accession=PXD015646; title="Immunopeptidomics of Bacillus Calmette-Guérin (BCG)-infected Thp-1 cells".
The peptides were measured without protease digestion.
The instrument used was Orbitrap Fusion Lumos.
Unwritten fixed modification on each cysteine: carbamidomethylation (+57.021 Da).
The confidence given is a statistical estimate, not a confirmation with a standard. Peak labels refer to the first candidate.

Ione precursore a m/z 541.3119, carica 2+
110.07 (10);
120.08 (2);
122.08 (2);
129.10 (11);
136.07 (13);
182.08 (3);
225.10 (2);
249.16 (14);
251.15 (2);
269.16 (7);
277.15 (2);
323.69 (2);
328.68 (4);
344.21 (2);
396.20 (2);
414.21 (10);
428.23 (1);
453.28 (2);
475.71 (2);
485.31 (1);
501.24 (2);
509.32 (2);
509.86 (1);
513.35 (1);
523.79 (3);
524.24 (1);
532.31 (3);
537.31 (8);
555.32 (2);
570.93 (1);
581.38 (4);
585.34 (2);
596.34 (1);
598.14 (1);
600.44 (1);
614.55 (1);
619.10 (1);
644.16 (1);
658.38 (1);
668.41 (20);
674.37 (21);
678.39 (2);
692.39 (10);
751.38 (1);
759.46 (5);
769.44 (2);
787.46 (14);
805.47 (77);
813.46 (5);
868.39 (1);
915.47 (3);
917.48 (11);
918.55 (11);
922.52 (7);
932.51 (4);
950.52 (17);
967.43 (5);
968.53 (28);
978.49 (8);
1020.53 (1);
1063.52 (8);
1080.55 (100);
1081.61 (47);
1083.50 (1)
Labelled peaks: {"805.47": "y7", "1081.61": "p", "668.41": "y6", "950.52": "b8", "249.16": "a2", "787.46": "y7-H2O", "136.07": "immonium Y", "918.55": "y8", "414.21": "b3", "110.07": "immonium H", "922.52": "a8", "269.16": "y2", "813.46": "b7", "932.51": "b8-H2O", "581.38": "y5", "532.31": "p-H2O^2+", "251.15": "y2-H2O", "277.15": "b2", "453.28": "y4", "396.20": "b3-H2O", "501.24": "b4"}
Putative peptide: YLHSKLAHI, 0.99
Modifications: none; Calculated mass: 1080.6080 Da; Precursor mass error: +1.1 ppm; Protein: RNA polymerase II elongation factor ELL (ELL, P55199); Location: 597-605; Stretches of unproven order: L6-A7